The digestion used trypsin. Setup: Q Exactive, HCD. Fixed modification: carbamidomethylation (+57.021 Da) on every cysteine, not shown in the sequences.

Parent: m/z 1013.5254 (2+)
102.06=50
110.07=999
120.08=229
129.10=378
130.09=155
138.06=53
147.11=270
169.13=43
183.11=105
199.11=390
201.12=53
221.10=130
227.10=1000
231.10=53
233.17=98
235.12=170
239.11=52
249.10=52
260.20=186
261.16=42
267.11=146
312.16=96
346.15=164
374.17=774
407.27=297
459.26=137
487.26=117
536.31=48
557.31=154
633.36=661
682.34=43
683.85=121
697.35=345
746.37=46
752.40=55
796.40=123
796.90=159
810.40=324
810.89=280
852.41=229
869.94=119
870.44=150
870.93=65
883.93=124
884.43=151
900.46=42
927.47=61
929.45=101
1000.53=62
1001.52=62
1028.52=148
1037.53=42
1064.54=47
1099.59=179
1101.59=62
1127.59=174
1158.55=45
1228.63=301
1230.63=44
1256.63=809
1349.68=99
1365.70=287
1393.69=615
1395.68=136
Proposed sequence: VTEARPGSMVVEHPEFLK, probability 0.99
Mods: none
Chemical formula: C90H144N24O27S
Share of listed intensity explained: 80%
Backbone bonds with an ion: 12 of 17
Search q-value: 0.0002
Stretches of unproven order: V1-T2, E3-R5, P6-S8
Labelled peaks: {"227.10": "internal PE", "110.07": "Imm-H", "1256.63": "b12", "374.17": "internal PEF", "633.36": "y5", "1393.69": "b13", "199.11": "internal PE-CO", "129.10": "y1-H2O", "697.35": "b13^2", "810.40": "b15^2", "1228.63": "y10", "407.27": "y3", "1365.70": "a13", "147.11": "y1", "120.08": "Imm-F", "260.20": "y2", "1099.59": "a11", "1127.59": "b11", "235.12": "internal HP", "130.09": "y1-NH3", "557.31": "b5", "884.43": "b16^2 iso1", "1028.52": "b10", "267.11": "internal EH", "883.93": "b16^2", "487.26": "internal PEFL", "183.11": "b2-H2O", "929.45": "b9", "233.17": "internal FL-CO", "312.16": "b3-H2O", "1000.53": "a10", "752.40": "y6-H2O", "201.12": "b2", "231.10": "internal TE", "249.10": "internal EH-H2O", "239.11": "internal EH-CO", "102.06": "Imm-E", "536.31": "y4", "261.16": "internal FL"}